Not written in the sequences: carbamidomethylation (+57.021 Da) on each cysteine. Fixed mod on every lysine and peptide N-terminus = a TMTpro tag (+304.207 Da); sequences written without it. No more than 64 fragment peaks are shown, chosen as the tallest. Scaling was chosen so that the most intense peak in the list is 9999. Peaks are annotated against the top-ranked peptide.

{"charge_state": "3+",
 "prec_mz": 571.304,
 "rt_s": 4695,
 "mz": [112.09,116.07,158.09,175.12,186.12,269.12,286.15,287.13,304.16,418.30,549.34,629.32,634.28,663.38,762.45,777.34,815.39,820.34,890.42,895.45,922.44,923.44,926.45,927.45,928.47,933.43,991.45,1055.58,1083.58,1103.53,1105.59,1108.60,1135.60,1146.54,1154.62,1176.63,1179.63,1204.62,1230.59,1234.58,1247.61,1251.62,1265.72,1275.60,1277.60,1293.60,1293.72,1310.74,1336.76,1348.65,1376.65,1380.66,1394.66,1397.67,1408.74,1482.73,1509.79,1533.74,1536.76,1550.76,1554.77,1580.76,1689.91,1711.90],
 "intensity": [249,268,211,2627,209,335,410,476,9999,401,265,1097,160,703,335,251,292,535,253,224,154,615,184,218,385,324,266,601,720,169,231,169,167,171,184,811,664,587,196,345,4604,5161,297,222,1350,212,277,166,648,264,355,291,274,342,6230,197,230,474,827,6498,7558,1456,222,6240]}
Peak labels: 175.12 is y1, 304.16 is y2, 629.32 is y5, 418.30 is b1, 549.34 is b2, 663.38 is b3, 762.45 is b4, 1083.58 is b7, 1293.72 is b9, 1408.74 is b10, 158.09 is y1-NH3, 286.15 is y2-H2O, 287.13 is y2-NH3, 820.34 is y7-NH3, 933.43 is y8-NH3, 1146.54 is y10-NH3, 1055.58 is a7, 1265.72 is a9, 1711.90 is prec, 112.09 is Imm-R-NH3
Leading candidate: IMNVIGEPIDER + a sodium ion in place of a proton (+21.982 Da) (site open) - 0.90

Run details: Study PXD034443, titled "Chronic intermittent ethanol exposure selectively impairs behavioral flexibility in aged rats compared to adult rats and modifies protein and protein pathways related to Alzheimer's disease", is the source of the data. The sample is from Rattus norvegicus. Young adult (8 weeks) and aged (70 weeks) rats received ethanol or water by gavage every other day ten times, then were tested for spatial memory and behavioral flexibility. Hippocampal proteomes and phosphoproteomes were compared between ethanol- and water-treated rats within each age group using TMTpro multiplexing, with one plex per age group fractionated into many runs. Sample conditions: material: hippocampus; time: aged (70 weeks old at start); tmt mix: ethanol gavage and water gavage rats; fraction: 2. The proteins had been digested by trypsin. Tandem mass spectra were obtained on Q Exactive HF.